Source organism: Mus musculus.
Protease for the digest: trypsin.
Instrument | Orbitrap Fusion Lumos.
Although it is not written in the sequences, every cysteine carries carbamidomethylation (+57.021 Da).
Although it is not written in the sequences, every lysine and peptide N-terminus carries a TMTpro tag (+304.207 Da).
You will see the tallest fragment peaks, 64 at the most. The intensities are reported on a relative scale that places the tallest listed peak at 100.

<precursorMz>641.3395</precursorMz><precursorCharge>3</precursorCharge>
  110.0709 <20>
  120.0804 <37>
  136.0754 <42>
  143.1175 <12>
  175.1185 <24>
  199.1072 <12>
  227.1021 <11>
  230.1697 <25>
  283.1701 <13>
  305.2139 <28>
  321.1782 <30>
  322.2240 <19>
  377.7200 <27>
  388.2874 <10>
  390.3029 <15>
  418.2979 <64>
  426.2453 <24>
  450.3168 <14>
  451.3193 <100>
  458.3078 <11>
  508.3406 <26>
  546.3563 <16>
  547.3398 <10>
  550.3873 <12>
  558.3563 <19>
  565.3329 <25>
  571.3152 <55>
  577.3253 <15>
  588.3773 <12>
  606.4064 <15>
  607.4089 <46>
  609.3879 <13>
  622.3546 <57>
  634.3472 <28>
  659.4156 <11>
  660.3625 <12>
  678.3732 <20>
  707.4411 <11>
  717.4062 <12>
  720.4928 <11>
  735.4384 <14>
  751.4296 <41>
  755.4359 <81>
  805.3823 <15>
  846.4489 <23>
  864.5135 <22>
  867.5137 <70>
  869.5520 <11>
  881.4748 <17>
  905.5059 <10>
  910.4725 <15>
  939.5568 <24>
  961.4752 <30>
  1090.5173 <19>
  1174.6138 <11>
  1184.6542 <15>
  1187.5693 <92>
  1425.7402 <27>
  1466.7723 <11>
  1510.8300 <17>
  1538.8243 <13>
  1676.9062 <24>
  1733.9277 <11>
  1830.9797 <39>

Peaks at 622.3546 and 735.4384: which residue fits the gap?
The gap is 113.0838, which matches leucine or isoleucine (L/I), residue mass 113.0841.

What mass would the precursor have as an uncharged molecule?
Multiplying (m/z − 1.00728) by 3 gives a neutral mass of 1920.997 Da.

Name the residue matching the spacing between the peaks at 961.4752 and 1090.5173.
The interval measures 129.0421 and matches glutamate (E), residue mass 129.0426.

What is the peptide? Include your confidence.
- IM(+15.99)GIPEDEQMGLLR | confident

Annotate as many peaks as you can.
175.1185  y1
458.3078  y4
717.4062  y6
846.4489  y7
961.4752  y8
1090.5173  y9
1187.5693  y10
418.2979  b1
565.3329  b2
622.3546  b3
735.4384  b4
558.3563  b3-CH4SO
390.3029  a1
707.4411  a4
305.2139  tag ion
Looks chimeric with: EHALLAYTLGVK, 3+, precursor 641.72. Ions: y1 451.3193, y2 550.3873, b2 571.3152, y3 607.4089, y4 720.4928, b4 755.4359, b6 939.5568